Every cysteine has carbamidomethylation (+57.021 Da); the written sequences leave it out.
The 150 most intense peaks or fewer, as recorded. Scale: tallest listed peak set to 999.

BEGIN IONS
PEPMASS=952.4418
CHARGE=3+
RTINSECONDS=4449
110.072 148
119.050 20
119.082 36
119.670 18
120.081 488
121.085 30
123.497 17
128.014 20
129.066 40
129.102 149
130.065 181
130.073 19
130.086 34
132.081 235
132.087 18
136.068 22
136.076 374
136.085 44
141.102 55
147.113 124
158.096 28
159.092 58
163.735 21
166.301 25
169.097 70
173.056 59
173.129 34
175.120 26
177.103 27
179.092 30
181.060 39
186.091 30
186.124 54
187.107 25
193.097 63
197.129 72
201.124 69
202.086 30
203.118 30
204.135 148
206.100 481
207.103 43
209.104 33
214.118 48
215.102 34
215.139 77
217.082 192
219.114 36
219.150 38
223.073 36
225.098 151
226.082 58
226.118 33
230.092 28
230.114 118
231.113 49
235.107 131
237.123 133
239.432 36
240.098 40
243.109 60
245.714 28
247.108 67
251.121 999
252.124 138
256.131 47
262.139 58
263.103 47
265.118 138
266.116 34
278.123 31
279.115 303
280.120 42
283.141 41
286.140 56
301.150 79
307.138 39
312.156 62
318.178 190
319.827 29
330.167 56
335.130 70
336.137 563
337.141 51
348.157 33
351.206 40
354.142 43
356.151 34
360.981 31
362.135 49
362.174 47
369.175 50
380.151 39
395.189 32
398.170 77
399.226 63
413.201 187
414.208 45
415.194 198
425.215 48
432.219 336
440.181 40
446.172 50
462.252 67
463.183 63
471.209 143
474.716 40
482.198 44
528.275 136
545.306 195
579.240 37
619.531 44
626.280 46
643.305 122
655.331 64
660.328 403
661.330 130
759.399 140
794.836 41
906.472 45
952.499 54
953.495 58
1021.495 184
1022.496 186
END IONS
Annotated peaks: y_1 at 147.113; y_2 at 204.135; y_3 at 318.178; y_4 at 432.219; y_5 at 545.306; y_6 at 660.328; y_7 at 759.399; y_8 at 906.472; y_9 at 1021.495; b_2 at 279.115; b_3 at 336.137; y_1-H2O at 129.102; y_1-NH3 at 130.086; y_2-H2O at 186.124; y_2-NH3 at 187.107; y_3-NH3 at 301.150; y_4-H2O at 414.208; y_4-NH3 at 415.194; y_5-NH3 at 528.275; y_6-NH3 at 643.305; a_2 at 251.121; internal SI-CO at 173.129; internal IT-H2O at 197.129; internal SI at 201.124; internal AH at 209.104; internal NV at 214.118; internal VD at 215.102; internal IT at 215.139; internal HS at 225.098; internal TQ at 230.114; internal DF-CO at 235.107; internal QN at 243.109; internal DF at 263.103; immonium H at 110.072; immonium F at 120.081; immonium Y at 136.076; immonium W at 159.092; immonium F iso1 at 121.085; a_2 iso1 at 252.124; b_2 iso1 at 280.120; b_3 iso1 at 337.141; y_6 iso1 at 661.330; y_9 iso1 at 1022.496
Peptide call: MFGYNGWAHSITQQNVDFVDLNNGK, high
Formula: C127H183N35O39S
Precursor mass error: -3.4 ppm
Explained intensity: 60%
From protein: DNA repair protein RAD52 homolog (RAD52, P43351)
Taxon: Homo sapiens
Stretches of unproven order: M1-F2, Y4-V16

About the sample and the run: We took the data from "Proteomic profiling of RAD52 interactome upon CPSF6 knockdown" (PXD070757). The sample material stems from Homo sapiens. The study maps proteins that co-purify with FLAG-tagged RAD52 in HEK293T cells and asks how the interactome changes when CPSF6 is depleted by shRNA. RAD52-FLAG pulldowns from CPSF6-knockdown and control-shRNA cells are compared, with an empty-vector FLAG pulldown as background control. Cells lysed in HEPES/Triton buffer, anti-FLAG M2 agarose immunoprecipitation, SDS elution, short SDS-PAGE run, in-gel trypsin digestion, nanoLC-MS/MS on Q Exactive. Experimental condition: strain: HEK293T; material: cells; genotype: control shRNA; treatment: RAD52-FLAG bait; extract: anti-FLAG immunoprecipitation. The proteins had been digested by trypsin. Instrument = Q Exactive; fragmentation = HCD.